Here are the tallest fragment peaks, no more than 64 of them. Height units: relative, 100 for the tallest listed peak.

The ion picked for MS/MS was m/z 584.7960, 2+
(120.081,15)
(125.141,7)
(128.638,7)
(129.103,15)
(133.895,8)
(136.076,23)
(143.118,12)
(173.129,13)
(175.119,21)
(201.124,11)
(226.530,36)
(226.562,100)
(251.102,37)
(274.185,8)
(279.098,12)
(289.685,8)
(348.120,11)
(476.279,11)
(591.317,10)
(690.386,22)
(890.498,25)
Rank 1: DYSLVDTSLR
Certainty: 0.99
Mass error: +0.2 ppm; Bonds covered: 5 of 9; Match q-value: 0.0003; Protein: Glucose-methanol-choline oxidoreductase N-terminal domain-containing protein (FOMPIDRAFT_158549, S8ER84); Order not shown by the fragments: D1-Y2, S3-L4, T7-L9
Assigned peaks:
| m/z | ion |
|---|---|
| 175.119 | y1 +R |
| 476.279 | y4 +TSL |
| 591.317 | y5 +D |
| 690.386 | y6 +V |
| 890.498 | y8 +SL |
| 279.098 | b2 +DY |
| 348.120 | b3-18 |
| 251.102 | a2 |
| 173.129 | int SL-28 |
| 201.124 | int SL |
| 136.076 | imm. Y |

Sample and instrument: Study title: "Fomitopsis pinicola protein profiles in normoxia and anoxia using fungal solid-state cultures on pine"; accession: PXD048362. The sample was prepared from Fomitopsis pinicola. Enzyme used for proteolysis: trypsin. Source instrument: Orbitrap Exploris 480.